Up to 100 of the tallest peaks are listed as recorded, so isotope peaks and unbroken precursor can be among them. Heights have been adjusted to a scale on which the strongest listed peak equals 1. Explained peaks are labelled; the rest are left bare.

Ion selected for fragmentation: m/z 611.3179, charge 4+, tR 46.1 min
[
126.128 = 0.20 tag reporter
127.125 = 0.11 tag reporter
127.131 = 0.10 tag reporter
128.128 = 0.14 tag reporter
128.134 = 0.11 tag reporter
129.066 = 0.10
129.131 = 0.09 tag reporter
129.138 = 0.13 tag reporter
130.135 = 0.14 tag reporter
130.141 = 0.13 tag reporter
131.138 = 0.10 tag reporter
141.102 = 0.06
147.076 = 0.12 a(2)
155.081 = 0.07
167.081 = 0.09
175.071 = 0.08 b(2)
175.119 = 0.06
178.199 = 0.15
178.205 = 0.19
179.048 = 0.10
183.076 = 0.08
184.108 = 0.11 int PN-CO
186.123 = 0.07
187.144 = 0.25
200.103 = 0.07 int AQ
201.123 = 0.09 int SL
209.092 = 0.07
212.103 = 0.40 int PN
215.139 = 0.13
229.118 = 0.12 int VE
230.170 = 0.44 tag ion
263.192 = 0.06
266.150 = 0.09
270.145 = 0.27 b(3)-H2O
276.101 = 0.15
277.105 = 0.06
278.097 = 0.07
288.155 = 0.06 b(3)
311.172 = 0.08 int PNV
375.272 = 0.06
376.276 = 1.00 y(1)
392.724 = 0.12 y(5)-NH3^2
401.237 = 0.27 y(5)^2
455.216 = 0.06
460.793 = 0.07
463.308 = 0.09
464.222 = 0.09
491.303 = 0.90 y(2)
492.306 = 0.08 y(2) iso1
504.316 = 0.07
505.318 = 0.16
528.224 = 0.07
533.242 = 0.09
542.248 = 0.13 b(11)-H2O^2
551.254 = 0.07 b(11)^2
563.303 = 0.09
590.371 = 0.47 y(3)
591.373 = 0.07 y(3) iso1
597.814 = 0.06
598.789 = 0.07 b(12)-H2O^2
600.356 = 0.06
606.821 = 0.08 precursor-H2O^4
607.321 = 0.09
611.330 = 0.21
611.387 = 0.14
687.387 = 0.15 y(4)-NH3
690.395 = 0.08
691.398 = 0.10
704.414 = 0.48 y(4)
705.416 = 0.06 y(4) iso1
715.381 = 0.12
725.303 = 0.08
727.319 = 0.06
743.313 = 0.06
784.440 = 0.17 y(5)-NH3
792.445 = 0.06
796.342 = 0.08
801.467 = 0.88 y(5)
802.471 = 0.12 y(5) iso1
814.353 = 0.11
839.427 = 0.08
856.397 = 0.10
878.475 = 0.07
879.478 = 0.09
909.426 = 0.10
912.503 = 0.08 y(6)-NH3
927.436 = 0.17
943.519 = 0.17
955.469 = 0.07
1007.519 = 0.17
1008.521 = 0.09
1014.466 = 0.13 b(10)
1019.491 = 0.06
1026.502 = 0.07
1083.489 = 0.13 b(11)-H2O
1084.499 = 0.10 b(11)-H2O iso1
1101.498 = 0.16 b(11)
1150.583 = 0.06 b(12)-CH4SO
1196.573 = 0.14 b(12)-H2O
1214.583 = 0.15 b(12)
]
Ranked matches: {"SSLATM(+15.99)AHAQSLVEAQPNVDK(+229.16)": 0.95}
Modified residues: oxidation on M6 and a TMT 6/10/11-plex tag on K21
Elemental formula: C100[13C]4H173N28[15N]O36S
Calculated mass: 2441.2423 Da
Mass error: +0.1 ppm
Matched intensity: 64%
Cleavages seen: 10 of 20
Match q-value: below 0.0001
Order not shown by the fragments: A4-Q10, V13-Q16

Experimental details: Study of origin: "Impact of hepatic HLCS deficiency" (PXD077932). This sample is of Mus musculus origin. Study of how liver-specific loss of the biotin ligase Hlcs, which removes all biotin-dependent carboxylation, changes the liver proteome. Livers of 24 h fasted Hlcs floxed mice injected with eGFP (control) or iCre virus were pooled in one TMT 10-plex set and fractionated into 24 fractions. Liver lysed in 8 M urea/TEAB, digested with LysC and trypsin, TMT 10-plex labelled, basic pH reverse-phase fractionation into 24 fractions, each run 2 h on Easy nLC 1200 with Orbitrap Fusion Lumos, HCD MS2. Experimental condition: run type: fraction series; material: liver; genotype: Hlcs floxed; time: 24 h fasted; tmt mix: eGFP-injected control and iCre-injected Hlcs liver knockout; fraction: 22. The protease used was trypsin. The fragmentation method was HCD, and the measurements were made on Orbitrap Fusion Lumos.